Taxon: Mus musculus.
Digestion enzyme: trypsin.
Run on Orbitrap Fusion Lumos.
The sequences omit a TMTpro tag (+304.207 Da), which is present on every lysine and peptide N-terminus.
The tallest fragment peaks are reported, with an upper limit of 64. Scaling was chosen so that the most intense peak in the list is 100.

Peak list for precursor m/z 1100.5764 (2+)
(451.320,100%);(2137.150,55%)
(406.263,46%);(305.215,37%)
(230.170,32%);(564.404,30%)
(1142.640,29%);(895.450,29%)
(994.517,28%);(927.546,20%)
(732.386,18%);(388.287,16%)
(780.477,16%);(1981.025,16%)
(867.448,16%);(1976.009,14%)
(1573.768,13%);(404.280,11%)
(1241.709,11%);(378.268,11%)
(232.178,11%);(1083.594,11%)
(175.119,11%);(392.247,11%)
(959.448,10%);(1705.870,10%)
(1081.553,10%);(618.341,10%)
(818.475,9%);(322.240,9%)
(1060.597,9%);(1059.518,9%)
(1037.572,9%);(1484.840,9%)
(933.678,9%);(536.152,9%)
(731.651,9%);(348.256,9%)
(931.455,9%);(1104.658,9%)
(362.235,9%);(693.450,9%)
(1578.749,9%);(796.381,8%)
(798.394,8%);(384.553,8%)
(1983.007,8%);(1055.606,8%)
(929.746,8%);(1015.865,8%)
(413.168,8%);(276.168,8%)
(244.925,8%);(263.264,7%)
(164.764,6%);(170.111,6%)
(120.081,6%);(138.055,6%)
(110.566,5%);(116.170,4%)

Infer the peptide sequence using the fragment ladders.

The neutral mass is 2199.138 Da for the 2+ precursor at m/z 1100.5764.

From a start of water plus a proton (19.018), the y ions read from the C-terminal end:
y1 451.320: +432.302 = K(+304.21)
y2 564.404: +113.084 = L/I
y3 693.450: +129.046 = E
y4 780.477: +87.027 = S
y5 927.546: +147.069 = F
y6 1055.606: +128.060 = Q
y7 1142.640: +87.034 = S
y8 1241.709: +99.069 = V
Intact peptide (MH+) less the final y ion: 958.44 = a gap (residues unknown)

The b ladder begins at 1.007 (a proton) and is read from the N-terminus:
b1 406.263: +405.256 = T with the terminal +304.21
b ion 796.381: +390.118 = a gap (residues unknown)
b ion 959.448: +163.067 = Y

The steps fix T{390.118}YVSQFSELK, where a mass stands for residues that they leave open. Read L as L or I.

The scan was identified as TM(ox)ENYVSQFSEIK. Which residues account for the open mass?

390.118 Da is M(ox)EN, whose residues add up to 390.121.
Its calculated mass is 2199.138 Da, and the precursor gives 2199.138.

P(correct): 0.99
Peaks accounted for:
mz,ion
451.320,y1
406.263,b1
305.215,whole tag
564.404,y2
1142.640,y7
895.450,b5-CH4SO
994.517,b6-CH4SO
927.546,y5
732.386,b4-CH4SO
780.477,y4
1241.709,y8
378.268,a1
959.448,b5
1081.553,b7-CH4SO
618.341,b3-CH4SO
931.455,a5
693.450,y3
796.381,b4
1055.606,y6
120.081,imm. F